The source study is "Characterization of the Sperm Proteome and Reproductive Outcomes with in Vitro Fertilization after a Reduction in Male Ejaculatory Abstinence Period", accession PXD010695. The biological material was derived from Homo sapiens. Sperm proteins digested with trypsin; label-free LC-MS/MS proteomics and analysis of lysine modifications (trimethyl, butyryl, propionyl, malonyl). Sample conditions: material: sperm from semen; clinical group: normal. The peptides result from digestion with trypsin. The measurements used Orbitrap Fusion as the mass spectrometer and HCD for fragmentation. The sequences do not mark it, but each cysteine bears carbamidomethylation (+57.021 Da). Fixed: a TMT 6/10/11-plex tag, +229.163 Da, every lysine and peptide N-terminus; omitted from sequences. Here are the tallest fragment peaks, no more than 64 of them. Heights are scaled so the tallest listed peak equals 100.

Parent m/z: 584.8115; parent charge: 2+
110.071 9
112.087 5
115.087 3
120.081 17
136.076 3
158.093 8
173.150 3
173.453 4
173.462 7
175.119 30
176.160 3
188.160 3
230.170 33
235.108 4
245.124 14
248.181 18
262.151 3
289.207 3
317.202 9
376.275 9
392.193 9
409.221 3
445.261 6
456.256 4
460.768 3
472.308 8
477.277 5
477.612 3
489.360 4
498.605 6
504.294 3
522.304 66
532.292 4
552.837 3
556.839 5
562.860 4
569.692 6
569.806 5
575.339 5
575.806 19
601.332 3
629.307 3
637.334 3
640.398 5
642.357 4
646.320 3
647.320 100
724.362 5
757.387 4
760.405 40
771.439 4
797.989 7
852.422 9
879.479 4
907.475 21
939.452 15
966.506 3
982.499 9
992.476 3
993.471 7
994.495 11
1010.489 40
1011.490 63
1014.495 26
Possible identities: {"SQSDIFSR": "99%"}
Elemental formula: C47[13C]4H82N13[15N]O17
Calculated monoisotopic mass: 1167.6087 Da
Bonds covered: 7 of 7
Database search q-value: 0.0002
Protein match: Dual specificity testis-specific protein kinase 2 (TESK2, Q96S53)
Position in protein: 367-374
Observed mass: 1167.608 Da
Order taken from the database: none
Identified fragments: 112.087 (R-NH3 immonium), 120.081 (F immonium), 158.093 (y1-NH3), 175.119 (y1), 230.170 (cleaved tag), 235.108 (internal FS), 245.124 (y2-NH3), 262.151 (y2), 289.207 (a1), 317.202 (b1), 392.193 (y3-NH3), 409.221 (y3), 445.261 (b2), 504.294 (a3), 522.304 (y4), 532.292 (b3), 575.806 (precursor-H2O 2+), 629.307 (b4-H2O), 637.334 (y5), 647.320 (b4), 724.362 (y6), 760.405 (b5), 852.422 (y7), 879.479 (a6), 907.475 (b6), 966.506 (a7), 994.495 (b7)